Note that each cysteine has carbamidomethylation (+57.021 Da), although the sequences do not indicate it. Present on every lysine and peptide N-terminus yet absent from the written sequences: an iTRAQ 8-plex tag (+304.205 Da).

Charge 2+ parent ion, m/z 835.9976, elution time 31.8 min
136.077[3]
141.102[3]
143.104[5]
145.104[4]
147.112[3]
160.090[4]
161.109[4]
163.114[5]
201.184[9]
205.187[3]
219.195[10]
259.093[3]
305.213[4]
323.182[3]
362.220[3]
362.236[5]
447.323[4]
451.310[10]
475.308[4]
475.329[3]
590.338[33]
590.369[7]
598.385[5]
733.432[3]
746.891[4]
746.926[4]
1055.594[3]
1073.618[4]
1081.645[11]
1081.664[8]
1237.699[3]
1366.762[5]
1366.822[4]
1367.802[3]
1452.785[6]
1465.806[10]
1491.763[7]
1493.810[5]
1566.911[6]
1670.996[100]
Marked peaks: 305.21 -> tag ion, 362.24 -> b1, 447.32 -> a2, 451.31 -> y1, 590.34 -> b3, 598.39 -> y2, 1055.59 -> b8-H2O, 1073.62 -> b8, 1081.66 -> y7, 1671.00 -> parent
Best hit: GLDPVSSIFK 0.90
Chemical formula: C63[13C]14H127N17[15N]2O21
Backbone bonds with an ion: 4 of 9
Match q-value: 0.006
Neutral mass: 1669.981 Da
Order taken from the database: L2-D3, P4-I8

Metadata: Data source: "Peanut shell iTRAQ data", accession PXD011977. Sample from Arachis hypogaea. The sample: run type: fraction series; material: shell; extract: high-pH reversed-phase peptide fraction; itraq channels: mixed treatment conditions. Proteins were digested with trypsin. Acquisition was done on TripleTOF 5600.